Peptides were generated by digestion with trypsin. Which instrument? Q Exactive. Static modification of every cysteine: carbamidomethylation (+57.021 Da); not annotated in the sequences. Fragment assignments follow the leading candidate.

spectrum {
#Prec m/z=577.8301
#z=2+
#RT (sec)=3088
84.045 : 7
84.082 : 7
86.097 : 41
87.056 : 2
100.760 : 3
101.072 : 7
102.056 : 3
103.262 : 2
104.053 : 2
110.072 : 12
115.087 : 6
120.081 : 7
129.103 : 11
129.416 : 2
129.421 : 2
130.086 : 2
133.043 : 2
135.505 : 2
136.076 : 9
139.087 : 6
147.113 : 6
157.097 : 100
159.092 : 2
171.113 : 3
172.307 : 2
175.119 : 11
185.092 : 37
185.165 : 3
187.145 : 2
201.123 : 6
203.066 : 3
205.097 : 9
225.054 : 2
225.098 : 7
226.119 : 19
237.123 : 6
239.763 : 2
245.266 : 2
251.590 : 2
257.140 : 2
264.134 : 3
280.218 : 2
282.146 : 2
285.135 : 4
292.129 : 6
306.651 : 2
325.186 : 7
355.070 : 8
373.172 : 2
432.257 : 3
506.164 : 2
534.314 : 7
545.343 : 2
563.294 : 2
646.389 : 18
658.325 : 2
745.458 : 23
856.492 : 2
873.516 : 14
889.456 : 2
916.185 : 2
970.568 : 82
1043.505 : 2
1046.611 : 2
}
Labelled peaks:
m/z 84.045: immonium Q-NH3
m/z 86.097: immonium L/I
m/z 101.072: immonium Q
m/z 157.097: a2
m/z 175.119: y1
m/z 185.092: b2
m/z 201.123: int(VT)
m/z 226.119: int(PQ)
m/z 264.134: b3-H2O
m/z 282.146: b3
m/z 325.186: int(PQV)
m/z 432.257: y4
m/z 534.314: y10^2
m/z 545.343: y5
m/z 646.389: y6
m/z 745.458: y7
m/z 856.492: y8-NH3
m/z 873.516: y8
m/z 970.568: y9
Candidate peptides:
* SPPQVTITGVR 99%
Modified residues: none | Chemical formula: C50H87N15O16 | Monoisotopic mass: 1153.6455 Da | Error: +0.1 ppm | Bonds covered: 8 of 10 | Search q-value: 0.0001 | Observed mass: 1153.646 Da | Residues whose order the peaks leave open: T8-V10